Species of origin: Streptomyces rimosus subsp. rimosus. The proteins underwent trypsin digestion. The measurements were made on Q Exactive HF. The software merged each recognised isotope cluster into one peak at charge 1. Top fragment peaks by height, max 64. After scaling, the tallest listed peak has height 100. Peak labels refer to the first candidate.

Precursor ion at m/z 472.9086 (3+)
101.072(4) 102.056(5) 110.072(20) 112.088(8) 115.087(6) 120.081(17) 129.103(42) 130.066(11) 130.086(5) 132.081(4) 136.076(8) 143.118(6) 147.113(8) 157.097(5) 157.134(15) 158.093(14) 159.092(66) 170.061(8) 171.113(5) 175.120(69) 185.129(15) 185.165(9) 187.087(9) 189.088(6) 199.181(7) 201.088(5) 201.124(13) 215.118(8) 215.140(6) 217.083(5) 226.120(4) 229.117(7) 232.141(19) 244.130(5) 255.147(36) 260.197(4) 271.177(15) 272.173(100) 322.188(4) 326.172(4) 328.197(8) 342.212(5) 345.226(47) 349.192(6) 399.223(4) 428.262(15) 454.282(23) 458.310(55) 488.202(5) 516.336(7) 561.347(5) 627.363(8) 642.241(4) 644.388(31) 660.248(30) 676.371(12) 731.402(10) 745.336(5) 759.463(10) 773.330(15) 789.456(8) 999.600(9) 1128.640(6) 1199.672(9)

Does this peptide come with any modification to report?
No, nothing to report.

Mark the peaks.
175.12 = y1 | 159.09 = W immonium | 458.31 = y4 | 345.23 = y3 | 644.39 = y5 | 660.25 = b6 | 232.14 = y2 | 773.33 = b7 | 158.09 = y1-NH3 | 201.12 = internal-DI-CO | 187.09 = b3^2+ | 112.09 = R-NH3 immonium | 328.20 = y3-NH3 | 627.36 = y5-NH3 | 215.12 = y2-NH3 | 229.12 = internal-DI | 143.12 = internal-LG-CO | 244.13 = b2 | 102.06 = E immonium | 171.11 = internal-LG | 745.34 = a7 | 488.20 = b4 | 226.12 = b2-H2O | 642.24 = b6-H2O

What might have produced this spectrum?
KDEDGDIWLLGR, 99%

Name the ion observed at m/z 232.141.
The ion observed at m/z 232.141 is y2. It represents the last 2 residues (GR), charge 1+.